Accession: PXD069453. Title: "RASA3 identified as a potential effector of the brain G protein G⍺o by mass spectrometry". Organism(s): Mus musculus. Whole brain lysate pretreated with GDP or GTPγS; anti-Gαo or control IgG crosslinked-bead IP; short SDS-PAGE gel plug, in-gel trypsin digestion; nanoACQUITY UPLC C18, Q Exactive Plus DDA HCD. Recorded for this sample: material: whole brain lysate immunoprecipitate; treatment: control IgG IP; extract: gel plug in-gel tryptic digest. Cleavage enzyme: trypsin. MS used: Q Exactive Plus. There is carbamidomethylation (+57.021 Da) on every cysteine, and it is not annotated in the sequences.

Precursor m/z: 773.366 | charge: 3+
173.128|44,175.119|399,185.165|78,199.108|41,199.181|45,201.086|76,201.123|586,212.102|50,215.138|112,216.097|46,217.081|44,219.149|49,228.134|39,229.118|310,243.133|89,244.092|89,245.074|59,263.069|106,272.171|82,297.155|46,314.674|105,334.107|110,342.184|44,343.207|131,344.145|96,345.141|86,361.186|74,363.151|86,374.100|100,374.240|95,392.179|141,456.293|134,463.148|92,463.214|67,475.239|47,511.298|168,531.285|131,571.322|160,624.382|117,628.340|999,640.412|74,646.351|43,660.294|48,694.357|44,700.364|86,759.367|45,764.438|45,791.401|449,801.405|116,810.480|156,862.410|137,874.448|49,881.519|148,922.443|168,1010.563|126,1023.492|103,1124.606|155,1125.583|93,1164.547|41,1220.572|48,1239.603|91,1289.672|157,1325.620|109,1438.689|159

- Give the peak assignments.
  175.12 = y1, 201.12 = a2, 216.10 = int(NT), 229.12 = b2, 314.67 = y6 2+, 361.19 = y3, 392.18 = b3, 463.21 = b4, 531.29 = y5, 628.34 = y6, 660.29 = b6-H2O, 759.37 = b7-H2O, 791.40 = y7, 862.41 = y16-H2O 2+, 922.44 = y8, 1023.49 = y9

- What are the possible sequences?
  DLYANTVLSCGTTMYPGIADR
Confidence in the match: 99%
Alternative assignments: -

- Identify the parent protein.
  Actin, cytoplasmic 1 (Actb, Q3TIJ9), residues 292 to 312.

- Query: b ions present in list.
  b2, b3 and b4.

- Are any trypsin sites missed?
  No, none.

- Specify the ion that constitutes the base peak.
  Ion y6 is the peak at m/z 628.340: the last 6 residues (PGIADR), charge 1+.